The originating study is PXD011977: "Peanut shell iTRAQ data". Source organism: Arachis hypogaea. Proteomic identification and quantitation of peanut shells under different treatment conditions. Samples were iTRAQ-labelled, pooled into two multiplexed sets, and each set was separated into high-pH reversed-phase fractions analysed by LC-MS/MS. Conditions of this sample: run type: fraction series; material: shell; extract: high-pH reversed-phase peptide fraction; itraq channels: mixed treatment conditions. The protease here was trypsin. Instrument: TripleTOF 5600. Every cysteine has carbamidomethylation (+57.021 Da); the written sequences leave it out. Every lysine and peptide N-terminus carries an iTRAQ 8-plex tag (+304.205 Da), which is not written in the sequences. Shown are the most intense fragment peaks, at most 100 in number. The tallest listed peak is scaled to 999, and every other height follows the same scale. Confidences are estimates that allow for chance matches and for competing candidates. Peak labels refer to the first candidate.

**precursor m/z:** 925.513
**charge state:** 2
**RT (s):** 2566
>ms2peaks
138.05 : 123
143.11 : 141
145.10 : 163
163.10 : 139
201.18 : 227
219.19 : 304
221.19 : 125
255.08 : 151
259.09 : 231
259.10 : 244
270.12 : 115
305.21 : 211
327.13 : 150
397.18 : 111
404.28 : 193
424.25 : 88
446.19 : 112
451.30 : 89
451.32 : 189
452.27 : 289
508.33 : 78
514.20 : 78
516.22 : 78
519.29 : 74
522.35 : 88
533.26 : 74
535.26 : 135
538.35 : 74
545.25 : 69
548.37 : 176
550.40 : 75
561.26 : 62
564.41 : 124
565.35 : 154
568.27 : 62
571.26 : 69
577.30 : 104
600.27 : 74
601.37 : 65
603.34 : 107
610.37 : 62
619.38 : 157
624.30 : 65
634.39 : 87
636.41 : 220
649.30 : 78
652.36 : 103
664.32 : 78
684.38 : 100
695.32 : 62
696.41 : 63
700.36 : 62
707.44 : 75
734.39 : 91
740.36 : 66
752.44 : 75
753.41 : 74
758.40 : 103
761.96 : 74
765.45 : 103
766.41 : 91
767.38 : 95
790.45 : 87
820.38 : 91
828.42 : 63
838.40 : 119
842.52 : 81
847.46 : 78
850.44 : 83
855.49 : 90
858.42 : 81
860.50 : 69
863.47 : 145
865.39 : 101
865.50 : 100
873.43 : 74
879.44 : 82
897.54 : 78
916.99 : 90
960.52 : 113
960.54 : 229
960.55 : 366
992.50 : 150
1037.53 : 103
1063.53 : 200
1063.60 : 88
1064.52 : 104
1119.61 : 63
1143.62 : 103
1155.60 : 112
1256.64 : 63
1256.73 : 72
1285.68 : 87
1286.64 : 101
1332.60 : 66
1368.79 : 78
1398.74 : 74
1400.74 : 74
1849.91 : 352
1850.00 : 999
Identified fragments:
451.32 y(1) +K
564.41 y(2) +I
842.52 y(4) +FM
1143.62 y(7) +GDE
1285.68 y(9) +AA
1398.74 y(10) +L
636.41 b(3) +FLA
707.44 b(4) +A
1155.60 b(8)
1286.64 b(9) +M
916.99 p-NH3 2+
Match: FLAAGDEFMIK, probable, 90%
Modified residues: only the fixed ones
Theoretical neutral mass: 1849.0269 Da
Intensity explained: 10%
Bonds covered: 8 of 10
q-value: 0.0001
Measured neutral mass: 1849.011 Da
Order taken from the database: G5-E7